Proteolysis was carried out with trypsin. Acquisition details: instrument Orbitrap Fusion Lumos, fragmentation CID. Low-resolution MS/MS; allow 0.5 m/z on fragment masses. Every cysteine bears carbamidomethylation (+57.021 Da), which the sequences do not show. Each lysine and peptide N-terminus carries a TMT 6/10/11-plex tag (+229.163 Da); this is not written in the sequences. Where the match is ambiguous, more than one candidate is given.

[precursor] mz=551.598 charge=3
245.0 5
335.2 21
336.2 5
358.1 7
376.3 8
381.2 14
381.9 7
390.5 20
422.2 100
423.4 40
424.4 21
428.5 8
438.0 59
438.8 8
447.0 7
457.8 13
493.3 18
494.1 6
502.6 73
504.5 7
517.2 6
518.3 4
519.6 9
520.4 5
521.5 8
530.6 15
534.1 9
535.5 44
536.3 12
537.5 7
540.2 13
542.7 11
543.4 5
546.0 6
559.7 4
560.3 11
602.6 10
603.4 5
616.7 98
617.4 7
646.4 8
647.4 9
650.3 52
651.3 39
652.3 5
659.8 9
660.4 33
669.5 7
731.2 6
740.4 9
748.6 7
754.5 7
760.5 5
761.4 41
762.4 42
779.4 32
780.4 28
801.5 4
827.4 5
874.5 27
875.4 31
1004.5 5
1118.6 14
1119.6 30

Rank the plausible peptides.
{"TWEDIEDISCR": "almost certain"}

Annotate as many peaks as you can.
[(335.2, "y2"), (422.2, "y3"), (535.5, "y4"), (650.3, "y5"), (779.4, "y6"), (390.5, "y6++"), (447.0, "y7++"), (504.5, "y8++"), (646.4, "b3"), (761.4, "b4"), (874.5, "b5"), (438.0, "b5++"), (502.6, "b6++"), (1118.6, "b7"), (616.7, "b8++"), (659.8, "b9++"), (493.3, "b6-H2O++"), (381.2, "y6-H2O++ or b4++"), (536.3, "y4 M+1")]

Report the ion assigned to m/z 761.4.
The peak at m/z 761.4 is assigned to b4, which represents the first 4 residues (TWED), charge 1+.

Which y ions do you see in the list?
y2, y3, y4, y5, y6, y7 and y8.

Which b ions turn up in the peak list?
b3, b4, b5, b6, b7, b8 and b9.

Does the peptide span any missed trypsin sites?
Count: 0.